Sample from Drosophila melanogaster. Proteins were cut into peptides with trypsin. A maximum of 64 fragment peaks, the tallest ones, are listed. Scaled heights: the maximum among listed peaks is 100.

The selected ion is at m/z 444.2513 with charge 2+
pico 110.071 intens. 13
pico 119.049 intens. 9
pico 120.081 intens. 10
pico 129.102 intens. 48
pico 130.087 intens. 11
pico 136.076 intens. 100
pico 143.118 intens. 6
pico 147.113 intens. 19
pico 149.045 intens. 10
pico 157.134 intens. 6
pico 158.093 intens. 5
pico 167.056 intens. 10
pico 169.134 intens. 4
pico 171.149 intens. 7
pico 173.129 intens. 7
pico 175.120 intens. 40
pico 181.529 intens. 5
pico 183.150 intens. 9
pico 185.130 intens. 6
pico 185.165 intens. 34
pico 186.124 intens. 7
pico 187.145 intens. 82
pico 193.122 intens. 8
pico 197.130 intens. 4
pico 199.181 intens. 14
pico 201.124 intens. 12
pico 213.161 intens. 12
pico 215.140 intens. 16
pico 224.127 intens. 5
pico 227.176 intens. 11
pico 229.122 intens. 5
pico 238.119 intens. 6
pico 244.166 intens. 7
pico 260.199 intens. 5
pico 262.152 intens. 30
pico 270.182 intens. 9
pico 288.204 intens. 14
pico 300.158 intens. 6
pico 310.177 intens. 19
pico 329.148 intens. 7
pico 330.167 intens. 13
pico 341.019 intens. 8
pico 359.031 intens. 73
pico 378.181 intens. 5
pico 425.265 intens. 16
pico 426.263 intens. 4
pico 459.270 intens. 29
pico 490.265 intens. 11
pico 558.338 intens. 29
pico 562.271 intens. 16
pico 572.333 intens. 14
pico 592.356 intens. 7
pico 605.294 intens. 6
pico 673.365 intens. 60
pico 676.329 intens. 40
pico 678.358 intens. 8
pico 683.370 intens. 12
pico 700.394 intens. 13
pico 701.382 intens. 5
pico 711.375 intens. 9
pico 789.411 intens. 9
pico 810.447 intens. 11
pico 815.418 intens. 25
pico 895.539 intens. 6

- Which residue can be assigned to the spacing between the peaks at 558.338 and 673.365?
  Gap 115.027: aspartate (D), residue mass 115.027.

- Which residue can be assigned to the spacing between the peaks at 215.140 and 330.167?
  The difference is 115.027, which corresponds to aspartate (D), residue mass 115.027.

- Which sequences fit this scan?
  TLDVGGVAR
Estimated confidence: 98%

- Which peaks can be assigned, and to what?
  187.145 = a2, 673.365 = y7, 175.120 = y1, 558.338 = y6, 459.270 = y5, 215.140 = b2, 330.167 = b3, 329.148 = int. DVGG, 158.093 = y1-NH3, 197.130 = b2-H2O

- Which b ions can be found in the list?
  b2 and b3.

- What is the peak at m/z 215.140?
  Ion b2 is the peak at m/z 215.140: the first 2 residues (TL), charge 1+.

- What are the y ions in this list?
  y1, y5, y6 and y7.